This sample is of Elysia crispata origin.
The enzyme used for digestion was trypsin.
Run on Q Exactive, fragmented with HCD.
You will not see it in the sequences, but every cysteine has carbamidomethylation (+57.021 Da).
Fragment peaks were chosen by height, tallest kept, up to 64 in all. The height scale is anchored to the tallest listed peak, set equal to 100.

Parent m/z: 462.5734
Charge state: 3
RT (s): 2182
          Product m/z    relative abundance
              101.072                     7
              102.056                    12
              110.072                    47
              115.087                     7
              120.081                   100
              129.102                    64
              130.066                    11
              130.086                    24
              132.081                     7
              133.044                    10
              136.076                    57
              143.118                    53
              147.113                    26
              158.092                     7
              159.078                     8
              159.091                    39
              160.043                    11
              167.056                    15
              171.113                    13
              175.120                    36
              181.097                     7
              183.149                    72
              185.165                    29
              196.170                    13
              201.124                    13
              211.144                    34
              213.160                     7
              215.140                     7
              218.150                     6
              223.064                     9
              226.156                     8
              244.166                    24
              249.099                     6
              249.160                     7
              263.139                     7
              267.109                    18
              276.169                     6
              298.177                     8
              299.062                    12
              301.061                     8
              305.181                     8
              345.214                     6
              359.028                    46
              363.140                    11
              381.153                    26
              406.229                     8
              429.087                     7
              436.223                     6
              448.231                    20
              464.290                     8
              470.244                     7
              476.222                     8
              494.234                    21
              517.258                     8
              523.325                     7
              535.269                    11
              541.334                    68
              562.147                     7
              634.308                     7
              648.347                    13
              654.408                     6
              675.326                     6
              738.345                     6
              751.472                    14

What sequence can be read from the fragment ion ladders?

Charge 3+ and m/z 462.5734 put the neutral mass of the precursor at 1384.698 Da.

The y series is read from the C-terminus and starts from water plus a proton (19.018):
y1 147.113: +128.095 = K
y2 218.150: +71.037 = A
y3 305.181: +87.031 = S
y4 406.229: +101.048 = T
y5 535.269: +129.040 = E
y6 648.347: +113.078 = L/I
From the final y ion to the full peptide (MH+): 737.36 = an unread stretch

b fragments, read from the N-terminus, starting with one proton (1.007):
b2 267.109: +266.102 = tentatively E + H, order unknown
b3 381.153: +114.044 = N
b4 494.234: +113.081 = L/I
b6 738.345: +244.111 = tentatively F + P, or L/I + M, order unknown

Combined: {266.102}NL{244.111}LETSAK. These steps give only the mass of each gap. Leu and Ile weigh the same, so both are written L.

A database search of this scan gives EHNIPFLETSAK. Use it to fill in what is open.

EH accounts for the 266.102 gap (calc. 266.102).
PF accounts for the 244.111 gap (calc. 244.121).
Its calculated mass is 1384.699 Da, and the precursor gives 1384.698.

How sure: very strong
Marked peaks:
120.08  imm(F)
129.10  y1-18
110.07  imm(H)
147.11  y1
381.15  b3
130.09  y1-17
494.23  b4
267.11  b2
648.35  y6
201.12  y2-17
102.06  a1
535.27  y5
363.14  b3-18
517.26  y5-18
305.18  y3
406.23  y4
476.22  b4-18
249.10  b2-18
738.35  b6
218.15  y2